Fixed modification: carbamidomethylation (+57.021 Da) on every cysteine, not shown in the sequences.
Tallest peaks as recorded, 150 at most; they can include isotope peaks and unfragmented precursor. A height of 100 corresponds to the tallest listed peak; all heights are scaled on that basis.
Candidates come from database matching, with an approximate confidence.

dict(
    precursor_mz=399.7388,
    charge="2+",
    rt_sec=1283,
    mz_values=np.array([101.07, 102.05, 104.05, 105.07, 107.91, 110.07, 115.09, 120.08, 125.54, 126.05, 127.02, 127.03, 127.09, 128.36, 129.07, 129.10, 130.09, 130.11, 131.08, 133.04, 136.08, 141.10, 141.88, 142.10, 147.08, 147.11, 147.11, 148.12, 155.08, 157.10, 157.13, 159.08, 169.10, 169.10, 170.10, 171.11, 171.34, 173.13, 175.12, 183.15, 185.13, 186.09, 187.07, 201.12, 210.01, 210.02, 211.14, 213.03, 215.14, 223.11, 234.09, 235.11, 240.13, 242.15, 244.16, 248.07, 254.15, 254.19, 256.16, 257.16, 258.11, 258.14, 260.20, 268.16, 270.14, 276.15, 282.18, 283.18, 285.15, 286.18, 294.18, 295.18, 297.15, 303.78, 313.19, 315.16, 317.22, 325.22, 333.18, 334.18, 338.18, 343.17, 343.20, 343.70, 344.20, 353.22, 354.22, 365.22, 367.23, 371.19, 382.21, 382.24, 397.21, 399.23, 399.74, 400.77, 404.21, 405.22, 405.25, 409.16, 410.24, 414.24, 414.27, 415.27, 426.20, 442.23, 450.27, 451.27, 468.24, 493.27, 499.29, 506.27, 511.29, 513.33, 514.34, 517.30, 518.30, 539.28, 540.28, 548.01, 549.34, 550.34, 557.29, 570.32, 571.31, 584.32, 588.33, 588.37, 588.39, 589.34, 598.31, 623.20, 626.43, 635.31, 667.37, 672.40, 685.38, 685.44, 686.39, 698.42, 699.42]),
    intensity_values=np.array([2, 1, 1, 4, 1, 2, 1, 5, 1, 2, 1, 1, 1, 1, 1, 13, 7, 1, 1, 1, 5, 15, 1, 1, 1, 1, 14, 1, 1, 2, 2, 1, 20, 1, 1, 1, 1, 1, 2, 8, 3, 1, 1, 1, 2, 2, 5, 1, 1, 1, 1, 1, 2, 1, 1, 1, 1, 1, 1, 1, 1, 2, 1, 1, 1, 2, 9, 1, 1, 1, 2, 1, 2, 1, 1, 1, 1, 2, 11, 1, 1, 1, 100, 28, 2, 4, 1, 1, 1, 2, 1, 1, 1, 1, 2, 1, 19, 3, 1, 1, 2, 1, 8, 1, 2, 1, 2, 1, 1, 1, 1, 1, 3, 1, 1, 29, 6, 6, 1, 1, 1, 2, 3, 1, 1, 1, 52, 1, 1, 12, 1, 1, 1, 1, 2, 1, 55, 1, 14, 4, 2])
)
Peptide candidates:
#1 IPALAGEK	0.99
Chemical formula: C36H63N9O11
Precursor error: -2.1 ppm
Backbone bonds with an ion: 7 of 7
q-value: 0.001
From protein: High mobility group protein B1-like isoform X1 (LOC116287348, A0A6P8HBL0)
Residues: 174-181
Residues whose order the peaks leave open: none
Fragment ions: 343.20 = y(7) 2+, 685.38 = y(7), 588.33 = y(6), 517.30 = y(5), 343.70 = y(7) 2+ 13C, 169.10 = int PA, 404.21 = y(4), 141.10 = int PA-CO, 147.11 = y(1), 686.39 = y(7) 13C, 129.10 = y(1)-H2O, 589.34 = y(6) 13C, 333.18 = y(3), 282.18 = b(3), 183.15 = a(2), 130.09 = y(1)-NH3, 539.28 = int PALAGE, 518.30 = y(5) 13C, 211.14 = b(2), 353.22 = int PALA, 185.13 = int AL, 405.22 = y(4) 13C, 667.37 = y(7)-H2O, 258.14 = y(2)-H2O, 101.07 = int AG-CO, 276.15 = y(2), 157.13 = int AL-CO, 371.19 = int LAGE, 410.24 = int PALAG, 344.20 = y(7) 2+ 13C2, 399.74 = parent 2+, 102.05 = imm E, 540.28 = int PALAGE 13C, 258.11 = int AGE, 187.07 = int GE, 170.10 = int PA 13C, 334.18 = y(3) 13C, 130.11 = y(1)-H2O 13C, 570.32 = y(6)-H2O, 256.16 = int ALA, 313.19 = int ALAG, 242.15 = int LAG, 499.29 = y(5)-H2O, 129.07 = int AG, 283.18 = b(3) 13C, 354.22 = int PALA 13C, 315.16 = y(3)-H2O, 148.12 = y(1) 13C, 159.08 = int GE-CO, 571.31 = y(6)-NH3, 254.19 = a(3), 142.10 = int PA-CO 13C

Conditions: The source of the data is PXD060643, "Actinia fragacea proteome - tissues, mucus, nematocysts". This sample is of Actinia fragacea origin. Digestion: trypsin. Fragment spectra were generated by HCD and measured on Q Exactive HF.